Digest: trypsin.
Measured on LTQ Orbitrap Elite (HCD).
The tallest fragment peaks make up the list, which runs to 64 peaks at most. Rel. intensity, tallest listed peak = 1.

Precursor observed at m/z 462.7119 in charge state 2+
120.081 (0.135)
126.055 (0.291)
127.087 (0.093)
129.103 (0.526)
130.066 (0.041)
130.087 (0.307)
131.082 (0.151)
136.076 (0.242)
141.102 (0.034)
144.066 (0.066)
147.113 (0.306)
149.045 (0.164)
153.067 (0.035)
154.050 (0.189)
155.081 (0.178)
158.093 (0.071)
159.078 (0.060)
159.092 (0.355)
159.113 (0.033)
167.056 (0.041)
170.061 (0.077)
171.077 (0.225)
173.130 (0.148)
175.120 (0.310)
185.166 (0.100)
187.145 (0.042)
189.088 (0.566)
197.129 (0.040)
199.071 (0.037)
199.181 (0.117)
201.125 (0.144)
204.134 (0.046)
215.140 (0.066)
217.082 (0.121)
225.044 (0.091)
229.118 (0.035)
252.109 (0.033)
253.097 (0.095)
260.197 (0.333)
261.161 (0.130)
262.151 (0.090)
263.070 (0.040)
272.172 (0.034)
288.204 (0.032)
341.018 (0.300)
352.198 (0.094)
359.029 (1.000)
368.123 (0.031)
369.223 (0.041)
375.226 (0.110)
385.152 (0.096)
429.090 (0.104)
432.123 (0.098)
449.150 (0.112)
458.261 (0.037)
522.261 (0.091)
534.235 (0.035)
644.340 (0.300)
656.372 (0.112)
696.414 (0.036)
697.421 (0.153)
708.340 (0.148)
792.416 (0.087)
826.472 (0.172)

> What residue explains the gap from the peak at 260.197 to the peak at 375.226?
gap=115.029; residue=aspartate (D); residue mass=115.027

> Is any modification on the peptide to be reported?
Yes. Mods: oxidation on M4.

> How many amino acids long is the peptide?
Number of residues: 7.

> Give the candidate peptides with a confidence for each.
SEWM[+15.9949]DLK [0.99]

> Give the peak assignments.
ion	m/z
a_2	189.088
y_1-H2O	129.103
immonium W	159.092
y_2	260.197
y_1-NH3	130.087
y_1	147.113
y_5-CH4SO	644.340
y_5	708.340
b_2	217.082
internal WM[+15.9949]D	449.150
y_3	375.226
b_3-H2O	385.152
y_4	522.261
b_2-H2O	199.071
y_4-CH4SO	458.261

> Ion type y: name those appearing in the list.
y1, y2, y3, y4 and y5.

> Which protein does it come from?
La-related protein 7 (LARP7, Q4G0J3), residues 382 to 388.

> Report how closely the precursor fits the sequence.
Error in ppm: +3.7 (calculated m/z 462.7102).